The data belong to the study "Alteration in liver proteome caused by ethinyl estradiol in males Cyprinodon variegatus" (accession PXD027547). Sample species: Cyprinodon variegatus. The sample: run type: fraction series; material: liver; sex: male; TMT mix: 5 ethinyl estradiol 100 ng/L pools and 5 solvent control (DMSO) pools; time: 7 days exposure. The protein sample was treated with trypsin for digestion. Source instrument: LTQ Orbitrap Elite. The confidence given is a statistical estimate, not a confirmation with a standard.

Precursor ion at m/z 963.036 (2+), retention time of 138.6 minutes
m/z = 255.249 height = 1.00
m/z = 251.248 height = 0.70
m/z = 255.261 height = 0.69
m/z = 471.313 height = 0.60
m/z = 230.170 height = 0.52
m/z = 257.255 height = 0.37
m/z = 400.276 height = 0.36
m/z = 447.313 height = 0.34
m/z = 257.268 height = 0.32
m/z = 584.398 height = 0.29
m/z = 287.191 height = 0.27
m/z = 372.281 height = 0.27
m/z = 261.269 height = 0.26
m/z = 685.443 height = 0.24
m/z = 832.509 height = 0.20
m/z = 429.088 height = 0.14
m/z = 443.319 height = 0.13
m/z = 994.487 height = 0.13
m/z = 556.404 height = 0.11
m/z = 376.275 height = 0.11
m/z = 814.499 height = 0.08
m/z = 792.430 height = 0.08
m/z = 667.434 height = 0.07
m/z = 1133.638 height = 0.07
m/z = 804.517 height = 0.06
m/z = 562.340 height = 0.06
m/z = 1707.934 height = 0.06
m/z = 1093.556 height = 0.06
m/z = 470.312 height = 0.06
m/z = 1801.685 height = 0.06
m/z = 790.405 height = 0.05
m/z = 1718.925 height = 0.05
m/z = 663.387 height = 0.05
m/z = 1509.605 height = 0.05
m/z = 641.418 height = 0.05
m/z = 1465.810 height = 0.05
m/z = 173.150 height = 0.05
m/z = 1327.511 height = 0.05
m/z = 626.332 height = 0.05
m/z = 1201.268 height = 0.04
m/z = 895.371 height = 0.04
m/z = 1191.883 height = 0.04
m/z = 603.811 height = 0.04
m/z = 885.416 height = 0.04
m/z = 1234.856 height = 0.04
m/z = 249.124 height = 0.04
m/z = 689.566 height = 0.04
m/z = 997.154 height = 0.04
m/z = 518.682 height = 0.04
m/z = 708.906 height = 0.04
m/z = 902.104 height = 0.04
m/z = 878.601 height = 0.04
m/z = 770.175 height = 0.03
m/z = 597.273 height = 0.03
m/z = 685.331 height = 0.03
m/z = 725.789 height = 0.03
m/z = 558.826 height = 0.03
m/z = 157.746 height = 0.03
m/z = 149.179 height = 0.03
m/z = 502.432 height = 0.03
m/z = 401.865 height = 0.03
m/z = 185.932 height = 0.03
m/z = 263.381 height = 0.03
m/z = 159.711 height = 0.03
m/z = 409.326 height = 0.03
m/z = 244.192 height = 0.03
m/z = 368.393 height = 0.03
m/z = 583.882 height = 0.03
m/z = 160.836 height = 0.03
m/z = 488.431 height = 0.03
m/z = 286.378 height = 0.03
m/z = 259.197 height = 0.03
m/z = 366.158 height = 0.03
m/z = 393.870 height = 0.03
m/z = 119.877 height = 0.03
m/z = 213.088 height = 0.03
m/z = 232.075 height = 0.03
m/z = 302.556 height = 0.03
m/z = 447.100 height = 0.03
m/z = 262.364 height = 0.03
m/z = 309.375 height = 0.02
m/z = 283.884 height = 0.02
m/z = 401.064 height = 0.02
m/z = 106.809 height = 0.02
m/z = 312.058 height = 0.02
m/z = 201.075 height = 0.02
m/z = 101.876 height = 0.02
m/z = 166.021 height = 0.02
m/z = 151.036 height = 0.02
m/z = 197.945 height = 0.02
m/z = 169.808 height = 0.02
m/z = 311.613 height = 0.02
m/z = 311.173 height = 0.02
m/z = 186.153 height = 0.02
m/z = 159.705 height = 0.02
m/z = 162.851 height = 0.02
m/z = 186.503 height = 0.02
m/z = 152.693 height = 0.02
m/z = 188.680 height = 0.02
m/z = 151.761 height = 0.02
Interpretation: (tmt)-GLAITFVSDETDAK(tmt)
ID confidence: confident
Formula: C80[13C]8H143N17[15N]2O28
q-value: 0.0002
Residues the ladder does not order: S8-D9
Explained peaks: 471.313 [b3], 230.170 [tag ion], 400.276 [b2], 447.313 [y2], 584.398 [b4], 287.191 [b1], 372.281 [a2], 685.443 [b5], 832.509 [b6], 443.319 [a3], 994.487 [y7], 556.404 [a4], 376.275 [y1], 814.499 [b6-H2O], 792.430 [y5], 667.434 [b5-H2O], 1133.638 [b9], 804.517 [a6], 562.340 [y3], 1093.556 [y8], 663.387 [y4], 259.197 [a1]